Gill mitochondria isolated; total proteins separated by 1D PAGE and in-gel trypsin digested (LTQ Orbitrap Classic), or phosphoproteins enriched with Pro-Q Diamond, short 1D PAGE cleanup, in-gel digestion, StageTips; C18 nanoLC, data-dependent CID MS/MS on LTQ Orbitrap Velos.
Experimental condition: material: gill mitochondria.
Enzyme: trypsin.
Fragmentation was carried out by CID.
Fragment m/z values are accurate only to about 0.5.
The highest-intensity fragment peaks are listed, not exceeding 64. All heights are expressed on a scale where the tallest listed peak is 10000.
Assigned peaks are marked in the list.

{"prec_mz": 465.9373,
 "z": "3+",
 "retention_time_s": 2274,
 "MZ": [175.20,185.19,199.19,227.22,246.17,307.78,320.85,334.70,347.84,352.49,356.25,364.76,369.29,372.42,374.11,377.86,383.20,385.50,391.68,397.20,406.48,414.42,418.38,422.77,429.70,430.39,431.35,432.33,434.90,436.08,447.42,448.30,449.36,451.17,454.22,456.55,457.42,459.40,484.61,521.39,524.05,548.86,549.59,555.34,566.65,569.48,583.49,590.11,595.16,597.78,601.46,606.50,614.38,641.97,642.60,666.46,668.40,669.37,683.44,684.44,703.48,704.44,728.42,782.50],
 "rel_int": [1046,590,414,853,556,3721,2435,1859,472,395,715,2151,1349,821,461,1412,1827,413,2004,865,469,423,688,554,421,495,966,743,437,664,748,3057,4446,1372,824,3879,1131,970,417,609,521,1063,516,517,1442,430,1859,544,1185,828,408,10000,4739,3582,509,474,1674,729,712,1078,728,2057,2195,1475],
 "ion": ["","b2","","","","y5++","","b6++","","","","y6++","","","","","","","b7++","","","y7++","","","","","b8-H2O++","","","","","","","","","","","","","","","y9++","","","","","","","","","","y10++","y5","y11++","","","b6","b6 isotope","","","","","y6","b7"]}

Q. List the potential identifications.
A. {"LADRLVNPEQIK": "almost certain, 99%"}

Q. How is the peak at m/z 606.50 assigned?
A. Identity of m/z 606.50: y10++ - the last 10 residues (DRLVNPEQIK), charge 2+.

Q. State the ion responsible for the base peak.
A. m/z 606.50 is labelled y10++, which refers to the last 10 residues (DRLVNPEQIK), charge 2+.